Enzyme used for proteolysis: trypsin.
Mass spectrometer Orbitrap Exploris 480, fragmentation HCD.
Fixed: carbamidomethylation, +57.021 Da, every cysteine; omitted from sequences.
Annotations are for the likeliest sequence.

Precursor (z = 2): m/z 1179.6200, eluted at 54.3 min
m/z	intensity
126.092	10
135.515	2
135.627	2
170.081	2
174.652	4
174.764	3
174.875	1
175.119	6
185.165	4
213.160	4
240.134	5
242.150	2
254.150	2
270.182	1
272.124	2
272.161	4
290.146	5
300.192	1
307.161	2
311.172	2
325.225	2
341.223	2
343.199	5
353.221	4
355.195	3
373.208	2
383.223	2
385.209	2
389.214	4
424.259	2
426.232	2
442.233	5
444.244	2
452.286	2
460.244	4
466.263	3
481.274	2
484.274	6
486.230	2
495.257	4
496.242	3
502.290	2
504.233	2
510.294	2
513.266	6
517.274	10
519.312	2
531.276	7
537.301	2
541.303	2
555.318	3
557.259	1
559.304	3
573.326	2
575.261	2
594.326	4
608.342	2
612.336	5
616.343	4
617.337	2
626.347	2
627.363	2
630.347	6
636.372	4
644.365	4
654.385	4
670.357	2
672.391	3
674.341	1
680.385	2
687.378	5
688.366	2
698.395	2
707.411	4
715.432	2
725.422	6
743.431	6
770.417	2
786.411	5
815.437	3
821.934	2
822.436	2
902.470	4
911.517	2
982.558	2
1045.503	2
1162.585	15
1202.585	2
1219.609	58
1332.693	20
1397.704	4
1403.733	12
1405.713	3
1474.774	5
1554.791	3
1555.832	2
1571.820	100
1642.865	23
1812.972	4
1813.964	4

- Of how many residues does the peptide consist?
  It contains 22 residues.

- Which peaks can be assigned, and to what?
  175.119 y1, 185.165 a2, 213.160 b2, 240.134 int. APA, 242.150 int. AIG, 290.146 y2, 300.192 b3, 311.172 int. APAA, 353.221 int. PAAI, 389.214 y3, 442.233 int. VQVD, 484.274 b5-H2O, 502.290 b5, 504.233 int. STTK(+86.00), 517.274 y4, 616.343 y5, 670.357 y6-NH3, 687.378 y6, 786.411 y15++, 815.437 y7, 821.934 y16++, 822.436 y16++ 13C, 902.470 y8, 1162.585 y10, 1202.585 y11-NH3, 1219.609 y11, 1332.693 y12, 1403.733 y13, 1474.774 y14, 1554.791 y15-NH3, 1571.820 y15, 1642.865 y16

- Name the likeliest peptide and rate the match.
  1. VISTTK(+86.00)APAAIGPYSQAVQVDR | 0.99

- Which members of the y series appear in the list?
  y1, y2, y3, y4, y5, y6, y7, y8, y10, y11, y12, y13, y14, y15 and y16.